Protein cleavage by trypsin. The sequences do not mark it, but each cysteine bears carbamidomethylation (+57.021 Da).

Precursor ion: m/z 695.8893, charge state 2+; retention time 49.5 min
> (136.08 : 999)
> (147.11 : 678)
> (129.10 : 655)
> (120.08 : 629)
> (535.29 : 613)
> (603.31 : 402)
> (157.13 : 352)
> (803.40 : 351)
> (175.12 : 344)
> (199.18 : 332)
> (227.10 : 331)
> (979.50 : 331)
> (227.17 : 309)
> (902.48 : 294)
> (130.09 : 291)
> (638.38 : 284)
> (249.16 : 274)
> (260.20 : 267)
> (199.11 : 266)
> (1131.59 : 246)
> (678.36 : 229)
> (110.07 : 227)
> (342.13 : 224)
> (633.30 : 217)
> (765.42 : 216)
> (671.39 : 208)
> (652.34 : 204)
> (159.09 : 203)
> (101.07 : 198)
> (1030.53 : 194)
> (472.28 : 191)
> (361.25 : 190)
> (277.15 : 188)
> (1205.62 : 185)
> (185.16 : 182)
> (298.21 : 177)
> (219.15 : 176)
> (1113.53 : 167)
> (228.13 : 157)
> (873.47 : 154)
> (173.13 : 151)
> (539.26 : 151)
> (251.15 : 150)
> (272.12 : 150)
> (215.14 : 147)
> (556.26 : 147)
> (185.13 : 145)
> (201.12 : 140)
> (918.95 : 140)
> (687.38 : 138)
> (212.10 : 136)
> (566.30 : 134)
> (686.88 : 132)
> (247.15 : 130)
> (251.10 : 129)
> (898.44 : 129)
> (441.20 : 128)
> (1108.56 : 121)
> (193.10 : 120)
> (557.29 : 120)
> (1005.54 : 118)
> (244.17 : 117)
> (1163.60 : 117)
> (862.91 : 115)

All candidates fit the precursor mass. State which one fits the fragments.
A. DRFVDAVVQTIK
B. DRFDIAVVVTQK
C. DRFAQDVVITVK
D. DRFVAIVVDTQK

Selected: A, DRFVDAVVQTIK.

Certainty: 0.99
Fragment matches: 101.07 (Imm-Q), 120.08 (Imm-F), 129.10 (y1-H2O), 130.09 (y1-NH3), 147.11 (y1), 260.20 (y2), 361.25 (y3), 472.28 (y4-NH3), 557.29 (b10-H2O++), 566.30 (b10++), 633.30 (b5), 638.38 (y11++), 686.88 (precursor-H2O++), 687.38 (precursor-NH3++), 803.40 (b7), 902.48 (b8), 1030.53 (b9), 1131.59 (b10)